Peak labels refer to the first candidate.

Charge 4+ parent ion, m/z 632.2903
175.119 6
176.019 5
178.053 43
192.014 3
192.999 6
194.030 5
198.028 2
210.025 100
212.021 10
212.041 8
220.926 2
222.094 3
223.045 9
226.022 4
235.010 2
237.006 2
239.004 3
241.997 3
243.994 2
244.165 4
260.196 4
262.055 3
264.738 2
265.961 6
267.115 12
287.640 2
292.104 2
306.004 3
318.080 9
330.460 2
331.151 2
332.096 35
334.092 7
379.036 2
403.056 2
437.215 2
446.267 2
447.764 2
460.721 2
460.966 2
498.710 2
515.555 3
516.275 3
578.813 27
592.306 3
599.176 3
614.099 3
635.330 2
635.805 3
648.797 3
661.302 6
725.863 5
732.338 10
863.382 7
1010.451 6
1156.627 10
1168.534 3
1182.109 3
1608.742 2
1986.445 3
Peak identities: 175.119 = y1; 437.215 = y3; 287.640 = y4²⁺; 661.302 = y5; 331.151 = y5²⁺; 732.338 = y6; 863.382 = y7; 1010.451 = y8; 1168.534 = y10; 648.797 = y12²⁺
Candidates, best first:
* LRKEC[Carbamidomethyl]PNATC[Carbamidomethyl]GAGTFMASHFDR (confidence 90%)
Theoretical neutral mass: 2525.1362 Da | Explained intensity: 11% | Backbone bonds with an ion: 9 of 21 | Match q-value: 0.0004

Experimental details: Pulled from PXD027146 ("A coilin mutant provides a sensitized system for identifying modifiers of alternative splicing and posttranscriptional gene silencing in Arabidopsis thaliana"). The biological material was derived from Arabidopsis thaliana. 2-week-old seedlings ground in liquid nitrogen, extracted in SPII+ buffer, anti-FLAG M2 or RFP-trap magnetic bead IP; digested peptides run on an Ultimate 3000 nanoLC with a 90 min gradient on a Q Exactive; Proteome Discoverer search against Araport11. The proteins were cleaved with trypsin. Fragment spectra were generated by HCD and measured on Q Exactive.